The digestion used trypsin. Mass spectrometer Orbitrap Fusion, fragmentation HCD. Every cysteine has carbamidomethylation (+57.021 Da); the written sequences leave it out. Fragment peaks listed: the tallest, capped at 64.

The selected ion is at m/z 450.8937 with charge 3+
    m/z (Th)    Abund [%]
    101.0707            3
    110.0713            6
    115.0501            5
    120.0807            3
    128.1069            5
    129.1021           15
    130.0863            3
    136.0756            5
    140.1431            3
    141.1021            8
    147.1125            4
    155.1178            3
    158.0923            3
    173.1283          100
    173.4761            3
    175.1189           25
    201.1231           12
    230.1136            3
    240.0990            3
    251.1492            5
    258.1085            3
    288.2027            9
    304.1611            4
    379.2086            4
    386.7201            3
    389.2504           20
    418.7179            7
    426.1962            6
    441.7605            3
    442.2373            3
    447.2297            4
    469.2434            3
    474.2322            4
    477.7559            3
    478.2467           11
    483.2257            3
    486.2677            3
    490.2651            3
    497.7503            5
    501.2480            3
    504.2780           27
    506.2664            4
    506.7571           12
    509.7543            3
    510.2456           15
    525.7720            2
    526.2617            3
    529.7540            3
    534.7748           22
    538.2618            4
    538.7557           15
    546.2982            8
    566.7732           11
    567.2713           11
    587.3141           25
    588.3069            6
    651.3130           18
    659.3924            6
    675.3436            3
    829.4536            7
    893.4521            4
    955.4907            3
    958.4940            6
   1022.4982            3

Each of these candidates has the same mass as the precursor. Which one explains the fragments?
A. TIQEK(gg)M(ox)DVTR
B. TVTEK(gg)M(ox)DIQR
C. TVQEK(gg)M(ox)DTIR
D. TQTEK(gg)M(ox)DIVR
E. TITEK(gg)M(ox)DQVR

C
Counting the matched b and y ions gives 3 for A, 2 for B, 9 for C, 2 for D and 1 for E.

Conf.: very high, 99%
Peak labels:
immonium Q 101.0707
y1-NH3+ 158.0923
a2+ 173.1283
y1+ 175.1189
b2+ 201.1231
int(QE-CO) 230.1136
int(QE-H2O) 240.0990
int(QE) 258.1085
y2+ 288.2027
y3+ 389.2504
y6++ 447.2297
y4-H2O+ 486.2677
y4+ 504.2780
y8-H2O++ 566.7732
y8-NH3++ 567.2713
y5-CH4SO+ 587.3141
y5+ 651.3130
y6-CH4SO+ 829.4536
y6+ 893.4521
y7-CH4SO+ 958.4940
y7+ 1022.4982